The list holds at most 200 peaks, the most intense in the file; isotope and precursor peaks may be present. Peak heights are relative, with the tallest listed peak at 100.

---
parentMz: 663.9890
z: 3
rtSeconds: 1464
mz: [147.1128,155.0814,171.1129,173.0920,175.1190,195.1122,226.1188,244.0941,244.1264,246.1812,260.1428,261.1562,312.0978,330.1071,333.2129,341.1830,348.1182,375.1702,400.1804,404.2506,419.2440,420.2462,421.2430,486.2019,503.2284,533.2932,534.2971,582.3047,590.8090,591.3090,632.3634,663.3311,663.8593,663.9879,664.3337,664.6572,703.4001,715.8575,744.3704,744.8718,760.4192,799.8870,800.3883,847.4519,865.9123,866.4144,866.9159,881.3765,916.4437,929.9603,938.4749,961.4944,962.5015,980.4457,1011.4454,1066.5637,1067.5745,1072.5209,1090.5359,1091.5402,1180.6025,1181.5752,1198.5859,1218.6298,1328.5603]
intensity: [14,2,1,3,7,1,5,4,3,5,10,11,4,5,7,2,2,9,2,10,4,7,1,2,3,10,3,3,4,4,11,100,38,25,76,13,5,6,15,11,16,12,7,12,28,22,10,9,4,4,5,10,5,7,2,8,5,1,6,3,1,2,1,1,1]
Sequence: MKDQGPDKENSGAVEASVK, 99%
PTMs: none | Monoisotopic mass: 1988.9473 Da | Precursor mass error: -1.1 ppm | Bond coverage: 17 of 18 | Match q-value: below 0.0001 | Taxon: Mus musculus | Measured neutral mass: 1988.945 Da
What each peak is:
y1	147.1128
y2	246.1812
y3	333.2129
y4	404.2506
y5	533.2932
y6	632.3634
y7	703.4001
y8	760.4192
y9	847.4519
y10	961.4944
y11	1090.5359
y12	1218.6298
y14^2+	715.8575
y15^2+	744.3704
y17^2+	865.9123
y18^2+	929.9603
b2	260.1428
b3	375.1702
b4	503.2284
y11-H2O	1072.5209
y16-NH3^2+	799.8870
b4-NH3	486.2019
precursor^3+	663.9879
int(GP)	155.0814
int(AV)	171.1129
int(DQ)	244.0941
int(PDK)	341.1830
y5 isotope	534.2971
y15^2+ isotope	744.8718
y16-NH3^2+ isotope	800.3883
y17^2+ isotope	866.4144
y17^2+ 2nd isotope	866.9159
y10 isotope	962.5015
y11 isotope	1091.5402

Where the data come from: organism=Mus musculus. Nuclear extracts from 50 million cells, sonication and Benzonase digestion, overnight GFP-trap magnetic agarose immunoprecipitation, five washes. Sample details: material: nuclear extract; extract: GFP-trap immunoprecipitate. Digestion of the proteins employed trypsin. Precursors were fragmented using HCD; instrument: Q Exactive HF-X.